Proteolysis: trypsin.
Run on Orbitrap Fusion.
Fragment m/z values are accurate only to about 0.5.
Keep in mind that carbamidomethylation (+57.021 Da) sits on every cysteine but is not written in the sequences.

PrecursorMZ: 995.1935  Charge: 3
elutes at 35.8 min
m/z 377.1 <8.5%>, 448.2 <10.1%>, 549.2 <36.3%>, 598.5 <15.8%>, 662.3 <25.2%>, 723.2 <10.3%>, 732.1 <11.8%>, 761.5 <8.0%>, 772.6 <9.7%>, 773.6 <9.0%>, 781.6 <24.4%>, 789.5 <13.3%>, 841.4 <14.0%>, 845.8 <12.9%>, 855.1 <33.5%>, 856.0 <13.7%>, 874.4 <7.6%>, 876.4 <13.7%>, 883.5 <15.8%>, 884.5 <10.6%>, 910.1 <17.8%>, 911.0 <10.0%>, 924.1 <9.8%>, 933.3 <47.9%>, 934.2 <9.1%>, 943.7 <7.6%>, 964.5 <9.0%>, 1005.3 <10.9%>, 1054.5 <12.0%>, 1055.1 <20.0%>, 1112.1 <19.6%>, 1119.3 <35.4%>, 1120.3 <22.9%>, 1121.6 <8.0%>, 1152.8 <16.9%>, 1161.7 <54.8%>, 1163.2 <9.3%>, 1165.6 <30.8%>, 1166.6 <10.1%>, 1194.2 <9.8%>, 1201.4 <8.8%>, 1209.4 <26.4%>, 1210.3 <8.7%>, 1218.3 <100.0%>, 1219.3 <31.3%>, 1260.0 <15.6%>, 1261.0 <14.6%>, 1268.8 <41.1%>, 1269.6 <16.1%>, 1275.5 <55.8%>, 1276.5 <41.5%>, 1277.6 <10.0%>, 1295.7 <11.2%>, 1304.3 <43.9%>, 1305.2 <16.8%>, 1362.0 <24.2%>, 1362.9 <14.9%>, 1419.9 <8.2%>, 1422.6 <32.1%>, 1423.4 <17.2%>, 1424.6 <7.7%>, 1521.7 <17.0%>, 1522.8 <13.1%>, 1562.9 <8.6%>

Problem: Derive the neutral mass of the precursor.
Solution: Evaluating 3 × (m/z − 1.00728) gives 2982.559 Da.

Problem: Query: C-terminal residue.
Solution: K, lysine.

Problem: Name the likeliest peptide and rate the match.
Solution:
#1 KVVISAPAGNDLPTVVFGVNEDVLTADDK [99%]

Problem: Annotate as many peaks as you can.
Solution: 377.1 [y_3]; 448.2 [y_4]; 549.2 [y_5]; 662.3 [y_6]; 732.1 [b_15++]; 781.6 [b_16++]; 855.1 [b_17++]; 874.4 [b_18-H2O++]; 876.4 [y_8]; 883.5 [b_18++]; 910.1 [y_17++]; 924.1 [b_19-H2O++]; 933.3 [b_19++]; 1005.3 [y_9]; 1054.5 [b_21++]; 1112.1 [b_22++]; 1119.3 [y_10]; 1120.3 [y_10 isotope]; 1152.8 [b_23-H2O++]; 1161.7 [b_23++]; 1165.6 [b_12]; 1166.6 [b_12 isotope]; 1218.3 [b_24++]; 1268.8 [b_25++]; 1275.5 [y_12]; 1276.5 [y_12 isotope]; 1304.3 [b_26++]; 1362.0 [b_27++]; 1422.6 [y_13]; 1423.4 [y_13 isotope]; 1521.7 [y_14]; 1522.8 [y_14 isotope]

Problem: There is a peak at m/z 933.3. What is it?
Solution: The peak at m/z 933.3 is assigned to b_19++, which represents the first 19 residues (KVVISAPAGNDLPTVVFGV), charge 2+.

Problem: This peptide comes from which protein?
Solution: Glyceraldehyde-3-phosphate dehydrogenase (gap, A0AAC9QQJ1), residues 118 to 146.

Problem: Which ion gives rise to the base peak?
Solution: m/z 1218.3 is identified as b_24++, representing the first 24 residues (KVVISAPAGNDLPTVVFGVNEDVL), charge 2+.

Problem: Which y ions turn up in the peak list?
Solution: y3, y4, y5, y6, y8, y9, y10, y12, y13, y14 and y17.